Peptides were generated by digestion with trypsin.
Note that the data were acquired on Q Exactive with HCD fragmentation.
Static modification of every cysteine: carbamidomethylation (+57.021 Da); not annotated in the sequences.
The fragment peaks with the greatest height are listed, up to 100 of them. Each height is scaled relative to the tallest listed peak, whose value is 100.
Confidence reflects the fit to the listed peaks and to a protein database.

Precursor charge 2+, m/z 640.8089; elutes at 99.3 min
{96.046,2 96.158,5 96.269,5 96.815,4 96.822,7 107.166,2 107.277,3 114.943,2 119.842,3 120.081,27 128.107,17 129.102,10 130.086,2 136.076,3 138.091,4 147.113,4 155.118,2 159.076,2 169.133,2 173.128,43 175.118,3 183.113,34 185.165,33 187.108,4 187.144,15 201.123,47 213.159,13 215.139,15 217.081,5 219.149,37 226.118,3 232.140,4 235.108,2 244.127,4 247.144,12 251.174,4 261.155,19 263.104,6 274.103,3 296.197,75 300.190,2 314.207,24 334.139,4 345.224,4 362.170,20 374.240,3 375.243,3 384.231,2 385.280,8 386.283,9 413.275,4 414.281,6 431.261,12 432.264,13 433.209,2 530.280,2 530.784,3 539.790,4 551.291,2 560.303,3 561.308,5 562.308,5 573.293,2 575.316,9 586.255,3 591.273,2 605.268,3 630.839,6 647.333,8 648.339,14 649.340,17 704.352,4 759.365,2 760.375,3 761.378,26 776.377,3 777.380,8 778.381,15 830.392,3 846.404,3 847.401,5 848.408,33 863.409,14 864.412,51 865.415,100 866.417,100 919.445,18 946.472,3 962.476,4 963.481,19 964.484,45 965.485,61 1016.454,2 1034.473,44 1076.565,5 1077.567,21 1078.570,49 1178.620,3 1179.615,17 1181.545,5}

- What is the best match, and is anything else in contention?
  VFDASGETELGR - very high

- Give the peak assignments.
  y1 at 175.118, y2 at 232.140, y3 at 345.224, y5 at 575.316, y6 at 704.352, y7 at 761.378, y8 at 848.408, y9 at 919.445, y10 at 1034.473, y11 at 1181.545, y11++ at 591.273, b2 at 247.144, b3 at 362.170, b4 at 433.209, y8-H2O at 830.392, y10-H2O at 1016.454, a2 at 219.149, imm. F at 120.081

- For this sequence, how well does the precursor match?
  The deviation from the calculated m/z of 640.8095 is -0.9 ppm.

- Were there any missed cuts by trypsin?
  It has none.

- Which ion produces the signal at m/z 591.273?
  The identity of the m/z 591.273 peak is y11++: the last 11 residues (FDASGETELGR), charge 2+.

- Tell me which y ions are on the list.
  y1, y2, y3, y5, y6, y7, y8, y9, y10 and y11.